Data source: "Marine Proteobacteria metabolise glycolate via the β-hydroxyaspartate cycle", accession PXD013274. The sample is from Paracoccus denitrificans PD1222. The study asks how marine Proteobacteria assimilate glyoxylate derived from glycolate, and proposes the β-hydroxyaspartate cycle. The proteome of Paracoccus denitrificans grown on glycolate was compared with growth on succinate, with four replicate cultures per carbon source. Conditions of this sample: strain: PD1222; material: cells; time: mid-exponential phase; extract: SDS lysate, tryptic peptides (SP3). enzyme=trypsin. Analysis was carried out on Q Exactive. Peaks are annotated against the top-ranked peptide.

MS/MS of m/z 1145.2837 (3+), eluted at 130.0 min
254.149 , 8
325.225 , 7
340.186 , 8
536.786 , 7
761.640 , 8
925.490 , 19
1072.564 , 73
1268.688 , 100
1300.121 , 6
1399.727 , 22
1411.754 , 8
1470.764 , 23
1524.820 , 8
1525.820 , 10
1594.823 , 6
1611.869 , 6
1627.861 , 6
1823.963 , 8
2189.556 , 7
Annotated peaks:
1268.688  y(12)
1399.727  y(13)
1470.764  y(14)
925.490  b(9)
1072.564  b(10)
536.786  b(10)++
1411.754  b(13)
1524.820  b(14)
1611.869  b(15)
1594.823  b(15)-NH3
254.149  int. PVG
340.186  int. PEI
1525.820  b(14) isotope
Best hit: LVAHGGNYIFPEIISPVGVAMPVPATDELGLTR, probability 90%
Molecular formula: C157H249N39O45S
Calculated monoisotopic mass: 3432.8115 Da
Mass error: +5.2 ppm
Bonds covered: 8 of 32
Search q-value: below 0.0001
Protein match: Response regulator receiver protein (Pden_4339, A1BA59)
Protein positions: 144-176
Protein's organism: Paracoccus denitrificans
Order taken from the database: L1-I9, P11-I13, P16-V19, P22-R33